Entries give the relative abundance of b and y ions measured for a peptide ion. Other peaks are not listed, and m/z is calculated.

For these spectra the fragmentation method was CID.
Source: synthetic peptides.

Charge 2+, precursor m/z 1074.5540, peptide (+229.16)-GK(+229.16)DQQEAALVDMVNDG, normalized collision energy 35
644.4496 (29) (b2)
700.4009 (30) (b9^2+)
749.9351 (18) (b10^2+)
759.4765 (22) (b3)
807.4486 (100) (b11^2+)
862.3975 (1) (y8)
872.9688 (28) (b12^2+)
887.5351 (2) (b4)
922.5031 (24) (b13^2+)
979.5245 (13) (b14^2+)
1015.5937 (4) (b5)
1037.0380 (31) (b15^2+)
1144.6362 (6) (b6)
1215.6733 (6) (b7)
1286.7104 (9) (b8)
1389.6315 (2) (y13)
1399.7946 (7) (b9)
1498.8629 (7) (b10)
1613.8899 (2) (b11)

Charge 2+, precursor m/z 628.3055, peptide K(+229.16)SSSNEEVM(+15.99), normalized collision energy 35
265.1216 (16) (y2)
367.2057 (2) (b5^2+)
394.1642 (2) (y3)
431.7270 (3) (b6^2+)
445.2972 (7) (b2)
496.2483 (19) (b7^2+)
523.2068 (12) (y4)
532.3292 (13) (b3)
545.7825 (100) (b8^2+)
637.2498 (2) (y5)
724.2818 (2) (y6)
733.4042 (6) (b5)
811.3138 (3) (y7)
862.4468 (11) (b6)
991.4894 (36) (b7)
1090.5577 (52) (b8)

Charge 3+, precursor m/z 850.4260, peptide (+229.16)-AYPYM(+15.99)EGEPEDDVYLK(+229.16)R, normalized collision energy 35
301.2073 (27) (b1)
323.2341 (3) (y3^2+)
404.7657 (5) (y4^2+)
454.3000 (63) (y5^2+)
464.2707 (26) (b2)
511.8134 (56) (y6^2+)
532.3768 (5) (y2)
561.3234 (2) (b3)
569.3269 (16) (y7^2+)
633.8482 (1) (y8^2+)
645.4609 (4) (y3)
682.3746 (100) (y9^2+)
724.3867 (9) (b4)
746.8959 (5) (y10^2+)
775.4066 (34) (y11^2+)
808.5242 (12) (y4)
839.9279 (6) (y12^2+)
871.4221 (7) (b5)
907.5927 (4) (y5)
913.4456 (5) (y13^2+)
994.9773 (3) (y14^2+)
1000.4647 (8) (b6)
1022.6196 (11) (y6)
1043.5037 (51) (y15^2+)
1057.4862 (4) (b7)
1125.0353 (13) (y16^2+)
1137.6465 (5) (y7)
1186.5288 (29) (b8)
1188.0795 (30) (b16^2+)
1363.7419 (11) (y9)
1412.6241 (4) (b10)
1527.6511 (13) (b11)
1549.8059 (2) (y11)
1642.6780 (7) (b12)

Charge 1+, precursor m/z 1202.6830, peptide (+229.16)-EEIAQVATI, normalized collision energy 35
359.2128 (2) (b1)
488.2554 (14) (b2)
601.3395 (17) (b3)
672.3766 (25) (b4)
800.4351 (77) (b5)
899.5035 (100) (b6)
970.5406 (83) (b7)
1071.5884 (50) (b8)

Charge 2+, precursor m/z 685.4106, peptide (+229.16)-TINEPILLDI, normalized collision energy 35
247.1288 (18) (y2)
360.2129 (24) (y3)
444.3019 (6) (b2)
473.2970 (29) (y4)
558.3448 (12) (b3)
897.5243 (94) (b6)
1010.6083 (100) (b7)
1123.6924 (41) (b8)
1238.7194 (12) (b9)

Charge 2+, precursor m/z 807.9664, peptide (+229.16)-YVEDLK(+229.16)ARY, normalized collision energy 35
338.1823 (1) (y2)
393.2336 (17) (b1)
409.2194 (2) (y3)
440.2843 (9) (y5^2+)
492.3019 (10) (b2)
497.7978 (4) (y6^2+)
562.3191 (8) (y7^2+)
603.8604 (6) (b6^2+)
611.8533 (4) (y8^2+)
621.3445 (16) (b3)
639.3789 (6) (b7^2+)
717.4294 (62) (b8^2+)
736.3715 (100) (b4)
766.4773 (6) (y4)
849.4556 (3) (b5)
879.5613 (94) (y5)
994.5883 (20) (y6)
1123.6309 (14) (y7)
1206.7135 (4) (b6)
1222.6993 (18) (y8)
1277.7506 (3) (b7)